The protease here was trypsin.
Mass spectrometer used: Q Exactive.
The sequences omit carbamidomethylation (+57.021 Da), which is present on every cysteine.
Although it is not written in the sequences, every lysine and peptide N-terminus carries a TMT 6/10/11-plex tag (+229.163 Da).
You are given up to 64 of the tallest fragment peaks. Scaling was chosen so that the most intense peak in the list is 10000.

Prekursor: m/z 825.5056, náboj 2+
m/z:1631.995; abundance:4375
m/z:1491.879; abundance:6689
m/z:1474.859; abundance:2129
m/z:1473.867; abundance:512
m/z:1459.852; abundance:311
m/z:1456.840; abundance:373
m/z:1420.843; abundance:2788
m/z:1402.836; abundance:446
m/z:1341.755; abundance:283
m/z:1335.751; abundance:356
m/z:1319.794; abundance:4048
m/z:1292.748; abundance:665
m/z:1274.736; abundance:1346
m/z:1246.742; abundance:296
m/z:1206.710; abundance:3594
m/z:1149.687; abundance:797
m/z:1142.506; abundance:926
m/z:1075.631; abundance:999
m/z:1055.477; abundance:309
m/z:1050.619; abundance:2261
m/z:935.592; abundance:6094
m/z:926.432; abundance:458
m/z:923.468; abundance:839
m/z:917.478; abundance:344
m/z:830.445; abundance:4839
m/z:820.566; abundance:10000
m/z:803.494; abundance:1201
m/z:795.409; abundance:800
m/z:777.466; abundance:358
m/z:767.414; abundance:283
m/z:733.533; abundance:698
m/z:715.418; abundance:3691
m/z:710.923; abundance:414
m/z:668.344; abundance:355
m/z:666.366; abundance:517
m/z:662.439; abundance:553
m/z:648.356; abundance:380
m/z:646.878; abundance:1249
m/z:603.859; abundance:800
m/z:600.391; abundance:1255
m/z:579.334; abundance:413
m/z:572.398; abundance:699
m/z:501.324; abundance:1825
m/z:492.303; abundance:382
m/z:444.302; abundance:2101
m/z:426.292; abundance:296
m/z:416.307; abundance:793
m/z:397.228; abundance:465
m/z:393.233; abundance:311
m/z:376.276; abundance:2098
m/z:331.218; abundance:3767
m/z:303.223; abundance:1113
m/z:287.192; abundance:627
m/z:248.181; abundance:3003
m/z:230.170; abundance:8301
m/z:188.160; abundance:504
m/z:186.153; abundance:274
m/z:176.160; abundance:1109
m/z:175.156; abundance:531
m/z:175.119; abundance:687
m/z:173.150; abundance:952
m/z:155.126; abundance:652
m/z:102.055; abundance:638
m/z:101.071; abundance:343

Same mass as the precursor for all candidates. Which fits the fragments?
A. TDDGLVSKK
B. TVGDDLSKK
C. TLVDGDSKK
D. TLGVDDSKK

(D)
Matched b and y ions per candidate: 8 for A, 8 for B, 13 for C and 17 for D.

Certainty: 0.99
What each peak is:
820.566	y3
230.170	cleaved tag
935.592	y4
830.445	b6
1319.794	y8
331.218	b1
715.418	b5
1206.710	y7
1050.619	y5
444.302	b2
376.276	y1
501.324	b3
1274.736	b8
600.391	b4
303.223	a1
603.859	y7^2+
1149.687	y6
416.307	a2
572.398	a4
733.533	y2
917.478	b7
426.292	b2-H2O
1246.742	a8